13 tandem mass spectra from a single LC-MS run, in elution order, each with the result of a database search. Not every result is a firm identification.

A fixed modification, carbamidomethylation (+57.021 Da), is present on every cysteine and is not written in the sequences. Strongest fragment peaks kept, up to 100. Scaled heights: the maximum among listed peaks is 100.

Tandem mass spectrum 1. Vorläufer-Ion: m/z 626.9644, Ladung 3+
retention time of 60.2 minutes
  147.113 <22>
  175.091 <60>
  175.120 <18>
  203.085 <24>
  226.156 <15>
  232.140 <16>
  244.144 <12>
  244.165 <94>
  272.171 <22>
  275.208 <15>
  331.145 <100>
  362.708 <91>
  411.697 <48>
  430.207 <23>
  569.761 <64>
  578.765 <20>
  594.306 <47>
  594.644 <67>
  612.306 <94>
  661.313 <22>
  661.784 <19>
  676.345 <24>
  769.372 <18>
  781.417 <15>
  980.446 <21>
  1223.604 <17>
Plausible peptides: {"AMQVKPADTDSRPAS[Phospho]PK": "more likely than not, 70%", "AMQVKPADTDS[Phospho]RPASPK": "less likely, 20%"}
The fragments leave the site open.
Peaks accounted for for the first candidate: 147.113 [y1], 175.091 [a2], 203.085 [b2], 226.156 [y2-H2O], 244.165 [y2], 331.145 [b3], 362.708 [y7-H3PO4^2], 411.697 [y7^2], 430.207 [b4], 594.306 [parent-H3PO4^3], 594.644 [parent-H3PO4^3 iso1], 612.306 [y12-H3PO4^2], 676.345 [y13-H3PO4^2], 769.372 [b15-H3PO4^2], 1223.604 [y12-H3PO4]

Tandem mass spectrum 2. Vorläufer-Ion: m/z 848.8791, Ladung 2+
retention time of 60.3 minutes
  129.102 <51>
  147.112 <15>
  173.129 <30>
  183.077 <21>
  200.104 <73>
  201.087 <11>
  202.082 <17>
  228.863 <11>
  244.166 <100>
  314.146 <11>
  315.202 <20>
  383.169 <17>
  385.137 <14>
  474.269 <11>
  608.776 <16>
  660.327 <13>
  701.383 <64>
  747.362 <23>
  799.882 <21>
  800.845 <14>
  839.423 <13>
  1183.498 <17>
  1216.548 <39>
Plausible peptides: {"AQNSLNNSS[Phospho]PTSTAPK": "more likely than not, 70%", "AQNSLNNS[Phospho]SPTSTAPK": "less likely, 20%"}
The fragments leave the site open.
Peaks accounted for for the first candidate: 129.102 [y1-H2O], 147.112 [y1], 183.077 [b2-NH3], 200.104 [b2], 202.082 [internal NS], 244.166 [y2], 314.146 [b3], 315.202 [y3], 383.169 [b4-H2O], 701.383 [y7], 1183.498 [y11]

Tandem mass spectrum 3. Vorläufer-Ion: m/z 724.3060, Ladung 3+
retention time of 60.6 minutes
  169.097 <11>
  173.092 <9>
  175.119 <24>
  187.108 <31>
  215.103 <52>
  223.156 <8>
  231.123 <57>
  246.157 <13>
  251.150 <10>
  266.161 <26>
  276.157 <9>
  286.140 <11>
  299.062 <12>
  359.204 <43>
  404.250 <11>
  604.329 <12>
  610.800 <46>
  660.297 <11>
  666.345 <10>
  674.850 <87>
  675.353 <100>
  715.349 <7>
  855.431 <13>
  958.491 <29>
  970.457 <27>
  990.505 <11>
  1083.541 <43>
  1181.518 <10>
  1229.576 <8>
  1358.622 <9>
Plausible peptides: {"VDAETAQESDS[Phospho]PQEAEKEK": "more likely than not, 70%", "VDAETAQES[Phospho]DSPQEAEKEK": "less likely, 15%"}
The fragments leave the site open.
Peaks accounted for for the first candidate: 187.108 [a2], 215.103 [b2], 276.157 [y2], 286.140 [b3], 404.250 [y3], 604.329 [y5], 958.491 [y8], 1229.576 [y11-H3PO4], 1358.622 [y12-H3PO4]

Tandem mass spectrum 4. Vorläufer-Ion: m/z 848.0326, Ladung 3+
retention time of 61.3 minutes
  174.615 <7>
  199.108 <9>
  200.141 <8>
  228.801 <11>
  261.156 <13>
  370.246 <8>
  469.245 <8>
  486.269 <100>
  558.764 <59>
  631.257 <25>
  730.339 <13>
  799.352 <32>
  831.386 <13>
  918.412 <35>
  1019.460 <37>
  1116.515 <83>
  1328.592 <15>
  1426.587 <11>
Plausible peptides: {"AKVATTAEDS[Phospho]DGEAPTSTEDPQNK": "less likely, 35%", "AKVAT[Phospho]TAEDSDGEAPTSTEDPQNK": "less likely, 25%", "AKVATT[Phospho]AEDSDGEAPTSTEDPQNK": "less likely, 25%"}
The fragments leave the site open.
Peaks accounted for for the first candidate: 199.108 [internal PT], 200.141 [b2], 261.156 [y2], 370.246 [b4], 469.245 [y4-NH3], 486.269 [y4], 558.764 [y10^2], 631.257 [internal PTSTED], 730.339 [y6], 831.386 [y7], 918.412 [y8], 1019.460 [y9], 1116.515 [y10], 1328.592 [b14-H3PO4], 1426.587 [b14]

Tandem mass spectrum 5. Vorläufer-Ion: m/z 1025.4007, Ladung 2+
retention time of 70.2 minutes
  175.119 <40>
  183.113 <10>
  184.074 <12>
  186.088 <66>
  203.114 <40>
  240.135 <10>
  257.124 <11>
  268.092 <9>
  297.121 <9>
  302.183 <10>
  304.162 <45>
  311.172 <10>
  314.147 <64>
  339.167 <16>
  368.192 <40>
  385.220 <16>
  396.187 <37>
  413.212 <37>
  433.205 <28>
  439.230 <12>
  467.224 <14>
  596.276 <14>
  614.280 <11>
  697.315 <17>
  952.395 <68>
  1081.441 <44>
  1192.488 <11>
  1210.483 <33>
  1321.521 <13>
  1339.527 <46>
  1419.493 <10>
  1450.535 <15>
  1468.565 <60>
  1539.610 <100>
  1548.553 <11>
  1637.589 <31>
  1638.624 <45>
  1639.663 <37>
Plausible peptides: {"GAGQVAEEEEGS[Phospho]ETYEER": "almost certain, 98%"}
PTMs: phosphorylation on S12
Peaks accounted for: 175.119 [y1], 186.088 [b3], 257.124 [internal AGQ], 297.121 [b4-NH3], 304.162 [y2], 314.147 [b4], 385.220 [a5], 396.187 [b5-NH3], 413.212 [b5], 433.205 [y3], 467.224 [b6-NH3], 697.315 [y5], 952.395 [y8-H3PO4], 1081.441 [y9-H3PO4], 1210.483 [y10-H3PO4], 1339.527 [y11-H3PO4], 1419.493 [y11-H2O], 1468.565 [y12-H3PO4], 1539.610 [y13-H3PO4], 1548.553 [y12-H2O], 1637.589 [y13]

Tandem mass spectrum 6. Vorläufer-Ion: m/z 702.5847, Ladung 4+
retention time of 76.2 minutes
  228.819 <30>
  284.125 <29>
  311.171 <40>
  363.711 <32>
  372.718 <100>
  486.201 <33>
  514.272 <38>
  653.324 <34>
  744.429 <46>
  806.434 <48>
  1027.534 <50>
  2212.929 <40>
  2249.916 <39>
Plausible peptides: {"VAAS[Phospho]PCLDSSQDVELKPADPEKDKK": "about even, 55%"}
Peaks accounted for: 284.125 [internal PAD], 311.171 [b4-H3PO4], 363.711 [y6-H2O^2], 372.718 [y6^2], 486.201 [internal PCLD], 514.272 [y9^2], 744.429 [y6], 806.434 [y14^2], 1027.534 [y9]

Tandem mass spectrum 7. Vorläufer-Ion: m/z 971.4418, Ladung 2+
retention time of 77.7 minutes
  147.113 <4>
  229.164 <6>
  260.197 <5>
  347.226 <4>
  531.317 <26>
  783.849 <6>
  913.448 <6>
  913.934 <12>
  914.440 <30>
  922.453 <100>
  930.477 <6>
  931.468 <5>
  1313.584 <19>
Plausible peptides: {"ARLESQNDGCLS[Phospho]PSSLK": "highly likely, 90%"}
PTMs: phosphorylation on S12
Peaks accounted for: 147.113 [y1], 260.197 [y2], 347.226 [y3], 531.317 [y5], 914.440 [b8], 922.453 [parent-H3PO4^2], 930.477 [y9-H3PO4], 1313.584 [b12-H3PO4]

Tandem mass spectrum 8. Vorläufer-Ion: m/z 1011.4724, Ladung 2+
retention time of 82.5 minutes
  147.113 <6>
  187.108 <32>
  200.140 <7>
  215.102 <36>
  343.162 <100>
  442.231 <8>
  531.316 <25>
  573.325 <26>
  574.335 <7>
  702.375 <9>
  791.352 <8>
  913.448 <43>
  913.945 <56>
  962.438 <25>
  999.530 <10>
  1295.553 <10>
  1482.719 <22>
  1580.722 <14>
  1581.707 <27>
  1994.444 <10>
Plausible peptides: {"DVQVPETSS[Phospho]PTVEPTVEK": "about even, 60%", "DVQVPETS[Phospho]SPTVEPTVEK": "less likely, 20%", "DVQVPET[Phospho]SSPTVEPTVEK": "less likely, 5%"}
The fragments leave the site open.
Peaks accounted for for the first candidate: 147.113 [y1], 187.108 [a2], 215.102 [b2], 343.162 [b3], 442.231 [b4], 573.325 [y5], 702.375 [y6], 999.530 [y9], 1482.719 [y14-H3PO4], 1580.722 [y14]

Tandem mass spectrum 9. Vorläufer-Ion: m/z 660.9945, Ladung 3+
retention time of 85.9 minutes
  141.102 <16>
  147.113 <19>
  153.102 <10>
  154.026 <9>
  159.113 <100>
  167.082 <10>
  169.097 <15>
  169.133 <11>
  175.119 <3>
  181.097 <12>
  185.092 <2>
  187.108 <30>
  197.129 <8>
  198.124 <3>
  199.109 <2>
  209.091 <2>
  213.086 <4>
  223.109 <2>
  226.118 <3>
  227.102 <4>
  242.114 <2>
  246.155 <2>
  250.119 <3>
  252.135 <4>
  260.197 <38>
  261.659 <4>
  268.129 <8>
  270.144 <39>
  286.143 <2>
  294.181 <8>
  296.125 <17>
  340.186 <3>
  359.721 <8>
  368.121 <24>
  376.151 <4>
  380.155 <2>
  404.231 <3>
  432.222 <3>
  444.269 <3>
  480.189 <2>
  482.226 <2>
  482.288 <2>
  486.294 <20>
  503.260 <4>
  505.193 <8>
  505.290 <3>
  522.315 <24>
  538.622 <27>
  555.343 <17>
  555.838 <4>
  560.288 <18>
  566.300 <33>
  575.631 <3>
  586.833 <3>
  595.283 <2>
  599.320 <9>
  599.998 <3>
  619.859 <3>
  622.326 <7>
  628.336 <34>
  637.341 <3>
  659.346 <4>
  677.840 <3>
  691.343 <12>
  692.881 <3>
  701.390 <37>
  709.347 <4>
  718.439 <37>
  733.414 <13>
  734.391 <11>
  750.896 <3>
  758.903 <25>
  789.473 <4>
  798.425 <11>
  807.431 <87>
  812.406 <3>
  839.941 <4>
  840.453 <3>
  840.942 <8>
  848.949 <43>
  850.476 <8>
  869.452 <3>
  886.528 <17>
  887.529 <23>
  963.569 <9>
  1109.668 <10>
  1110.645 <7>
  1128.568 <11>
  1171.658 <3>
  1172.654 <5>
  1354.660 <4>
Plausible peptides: {"SVT[Phospho]PDYEPLRKEPELK": "almost certain, 98%"}
PTMs: phosphorylation on T3
Peaks accounted for: 147.113 [y1], 159.113 [a2], 169.097 [b2-H2O], 185.092 [internal PD-CO], 187.108 [b2], 199.109 [internal EP-CO], 209.091 [internal EP-H2O], 213.086 [internal PD], 227.102 [internal EP], 260.197 [y2], 270.144 [b3-H3PO4], 340.186 [internal EPL], 368.121 [b3], 376.151 [internal PDY], 482.226 [b5-H3PO4], 486.294 [y4], 505.193 [internal PDYE], 538.622 [y13^3], 555.343 [y9^2], 619.859 [y10^2], 628.336 [parent-H3PO4^3], 692.881 [y11-NH3^2], 701.390 [y11^2], 758.903 [y12^2], 798.425 [y13-H2O^2], 807.431 [y13^2], 812.406 [b14-H3PO4^2], 848.949 [y14-H3PO4^2], 1109.668 [y9]

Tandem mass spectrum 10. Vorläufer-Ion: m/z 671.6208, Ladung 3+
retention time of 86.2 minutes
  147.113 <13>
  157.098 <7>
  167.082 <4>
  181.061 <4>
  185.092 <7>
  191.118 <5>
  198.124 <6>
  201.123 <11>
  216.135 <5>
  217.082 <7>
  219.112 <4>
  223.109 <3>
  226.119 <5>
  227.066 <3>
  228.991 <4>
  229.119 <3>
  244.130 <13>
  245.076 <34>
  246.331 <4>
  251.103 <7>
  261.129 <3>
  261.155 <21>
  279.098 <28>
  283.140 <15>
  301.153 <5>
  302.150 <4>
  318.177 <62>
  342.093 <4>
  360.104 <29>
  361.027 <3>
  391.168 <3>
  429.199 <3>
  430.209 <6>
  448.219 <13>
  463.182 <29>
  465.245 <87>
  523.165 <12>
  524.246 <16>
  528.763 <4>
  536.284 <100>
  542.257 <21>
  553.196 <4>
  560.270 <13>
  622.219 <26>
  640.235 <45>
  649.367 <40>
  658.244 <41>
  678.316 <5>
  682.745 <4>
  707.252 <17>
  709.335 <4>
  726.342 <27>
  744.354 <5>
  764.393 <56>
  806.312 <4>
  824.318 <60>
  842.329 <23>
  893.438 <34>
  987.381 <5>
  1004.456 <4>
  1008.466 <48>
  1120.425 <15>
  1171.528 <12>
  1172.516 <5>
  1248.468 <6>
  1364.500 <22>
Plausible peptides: {"KSS[Phospho]TSSPSYDEDIAFGNK": "about even, 45%", "KSST[Phospho]SSPSYDEDIAFGNK": "less likely, 25%", "KSSTSS[Phospho]PSYDEDIAFGNK": "less likely, 15%", "KS[Phospho]STSSPSYDEDIAFGNK": "less likely, 10%"}
The fragments leave the site open.
Peaks accounted for for the first candidate: 147.113 [y1], 157.098 [internal SP-CO], 167.082 [internal SP-H2O], 185.092 [internal SP], 191.118 [internal AF-CO], 198.124 [b2-H2O], 201.123 [internal DI-CO], 216.135 [b2], 217.082 [internal DE-CO], 219.112 [internal AF], 223.109 [internal SY-CO], 227.066 [internal DE-H2O], 229.119 [internal DI], 244.130 [y2-NH3], 245.076 [internal DE], 251.103 [internal SY], 261.155 [y2], 279.098 [internal YD], 301.153 [y3-NH3], 318.177 [y3], 342.093 [internal DED-H2O], 360.104 [internal DED], 429.199 [internal EDIA], 448.219 [y4-NH3], 463.182 [internal PSYD], 465.245 [y4], 523.165 [internal YDED], 536.284 [y5], 553.196 [b5-H2O], 560.270 [b6-H3PO4], 640.235 [b6-H2O], 649.367 [y6], 658.244 [b6], 678.316 [y12^2], 682.745 [b12^2], 707.252 [internal PSYDED], 744.354 [b8-H3PO4], 764.393 [y7], 824.318 [b8-H2O], 842.329 [b8], 893.438 [y8], 987.381 [b9-H2O], 1008.466 [y9], 1120.425 [b10], 1171.528 [y10], 1364.500 [b12]

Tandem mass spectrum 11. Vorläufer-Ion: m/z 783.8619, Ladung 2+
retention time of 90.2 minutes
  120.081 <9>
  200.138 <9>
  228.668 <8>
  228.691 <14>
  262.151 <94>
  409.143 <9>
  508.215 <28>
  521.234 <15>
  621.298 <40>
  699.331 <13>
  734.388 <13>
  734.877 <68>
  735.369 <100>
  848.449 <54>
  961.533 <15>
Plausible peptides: {"VSDS[Phospho]HLLTLGSDSR": "about even, 45%", "VS[Phospho]DSHLLTLGSDSR": "about even, 40%"}
The fragments leave the site open.
Peaks accounted for for the first candidate: 262.151 [y2], 508.215 [b5-H3PO4], 521.234 [y5], 621.298 [b6-H3PO4], 734.388 [b7-H3PO4], 734.877 [parent-H3PO4^2], 735.369 [y7], 848.449 [y8], 961.533 [y9]

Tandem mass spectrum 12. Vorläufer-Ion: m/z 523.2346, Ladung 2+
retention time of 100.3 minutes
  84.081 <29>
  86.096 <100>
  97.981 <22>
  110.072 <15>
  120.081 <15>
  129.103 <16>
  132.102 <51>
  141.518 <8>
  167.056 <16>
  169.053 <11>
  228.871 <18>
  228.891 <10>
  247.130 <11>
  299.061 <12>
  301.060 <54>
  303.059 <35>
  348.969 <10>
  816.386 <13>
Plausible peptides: {"KEINS[Phospho]FDL": "highly likely, 90%"}
PTMs: phosphorylation on S5
Peaks accounted for: 84.081 [immonium K-NH3], 86.096 [immonium L/I], 120.081 [immonium F], 132.102 [y1], 247.130 [y2], 816.386 [b7-H3PO4]

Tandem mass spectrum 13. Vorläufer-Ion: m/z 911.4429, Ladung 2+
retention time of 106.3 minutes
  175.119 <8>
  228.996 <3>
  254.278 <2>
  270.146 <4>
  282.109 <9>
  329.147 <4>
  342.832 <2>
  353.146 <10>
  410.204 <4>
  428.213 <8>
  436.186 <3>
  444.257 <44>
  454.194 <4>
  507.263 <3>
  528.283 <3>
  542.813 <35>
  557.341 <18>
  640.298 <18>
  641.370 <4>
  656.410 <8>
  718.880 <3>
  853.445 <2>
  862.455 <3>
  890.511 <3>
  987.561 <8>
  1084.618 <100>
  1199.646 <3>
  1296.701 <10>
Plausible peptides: {"VSTAS[Phospho]PDPPSFVLPTAR": "highly likely, 95%"}
PTMs: phosphorylation on S5
Peaks accounted for: 175.119 [y1], 270.146 [b3-H2O], 428.213 [b5-H3PO4], 444.257 [y4], 528.283 [internal PPSFV], 542.813 [y10^2], 557.341 [y5], 640.298 [b7-H3PO4], 641.370 [internal PPSFVL], 656.410 [y6], 718.880 [y14-H3PO4^2], 862.455 [parent-H3PO4^2], 890.511 [y8], 987.561 [y9], 1084.618 [y10], 1199.646 [y11], 1296.701 [y12]

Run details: The sample analysed here came from Caenorhabditis elegans. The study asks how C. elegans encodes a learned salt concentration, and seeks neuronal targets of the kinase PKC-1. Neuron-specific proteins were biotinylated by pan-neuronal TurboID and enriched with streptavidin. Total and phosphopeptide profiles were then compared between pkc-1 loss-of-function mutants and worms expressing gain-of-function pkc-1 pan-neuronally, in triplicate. The sample: material: whole animals, neuronal proteins labelled by TurboID; genotype: pan-neuronal pkc-1(A160E) gain of function; pan-neuronal TurboID; time: young adult; extract: streptavidin-enriched proteins, phosphopeptides. enzyme=trypsin. Acquisition details: instrument Q Exactive HF, fragmentation HCD.